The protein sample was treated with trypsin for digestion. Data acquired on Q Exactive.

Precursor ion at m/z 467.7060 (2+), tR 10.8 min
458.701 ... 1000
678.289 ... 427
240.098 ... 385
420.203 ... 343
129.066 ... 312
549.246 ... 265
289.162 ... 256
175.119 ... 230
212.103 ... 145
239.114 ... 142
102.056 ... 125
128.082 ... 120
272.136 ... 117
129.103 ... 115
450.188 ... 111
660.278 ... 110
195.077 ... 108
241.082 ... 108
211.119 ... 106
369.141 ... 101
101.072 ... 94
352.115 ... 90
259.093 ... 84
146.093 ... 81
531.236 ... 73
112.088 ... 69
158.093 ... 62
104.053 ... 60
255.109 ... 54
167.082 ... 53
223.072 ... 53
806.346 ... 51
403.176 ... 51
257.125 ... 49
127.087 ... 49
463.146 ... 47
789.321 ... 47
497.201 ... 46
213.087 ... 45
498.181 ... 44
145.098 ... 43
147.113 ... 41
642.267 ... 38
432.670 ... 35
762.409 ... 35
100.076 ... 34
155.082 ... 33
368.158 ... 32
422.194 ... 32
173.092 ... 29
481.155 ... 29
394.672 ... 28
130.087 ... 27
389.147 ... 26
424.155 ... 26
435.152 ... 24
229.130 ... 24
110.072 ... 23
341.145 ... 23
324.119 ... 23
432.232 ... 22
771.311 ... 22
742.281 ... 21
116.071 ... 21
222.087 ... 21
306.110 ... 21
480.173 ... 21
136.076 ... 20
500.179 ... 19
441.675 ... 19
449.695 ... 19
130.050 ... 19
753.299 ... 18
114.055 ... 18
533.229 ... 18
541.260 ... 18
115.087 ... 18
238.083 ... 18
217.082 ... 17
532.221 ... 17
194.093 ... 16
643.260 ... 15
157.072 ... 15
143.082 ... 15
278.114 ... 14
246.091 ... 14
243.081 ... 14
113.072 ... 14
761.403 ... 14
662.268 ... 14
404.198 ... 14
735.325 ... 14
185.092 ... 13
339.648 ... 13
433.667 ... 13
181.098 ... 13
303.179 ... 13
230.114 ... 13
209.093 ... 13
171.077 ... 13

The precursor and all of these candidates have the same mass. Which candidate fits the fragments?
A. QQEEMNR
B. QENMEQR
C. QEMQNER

Answer: A

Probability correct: 99%
Peak annotations:
101.072 a(1)+
102.056 E immonium
104.053 M immonium
112.088 R-NH3 immonium
158.093 y(1)-NH3+
175.119 y(1)+
229.130 a(2)+
239.114 b(2)-H2O+
240.098 b(2)-NH3+
241.082 EE-H2O internal
246.091 MN internal
257.125 b(2)+
259.093 EE internal
272.136 y(2)-NH3+
289.162 y(2)+
339.648 y(5)++
368.158 b(3)-H2O+
369.141 b(3)-NH3+
394.672 y(6)-H2O++
403.176 y(3)-NH3+
420.203 y(3)+
458.701 precursor-H2O++
497.201 b(4)-H2O+
498.181 b(4)-NH3+
531.236 y(4)-H2O+
532.221 y(4)-NH3+
549.246 y(4)+
660.278 y(5)-H2O+
678.289 y(5)+
742.281 b(6)-H2O+
789.321 y(6)-NH3+
806.346 y(6)+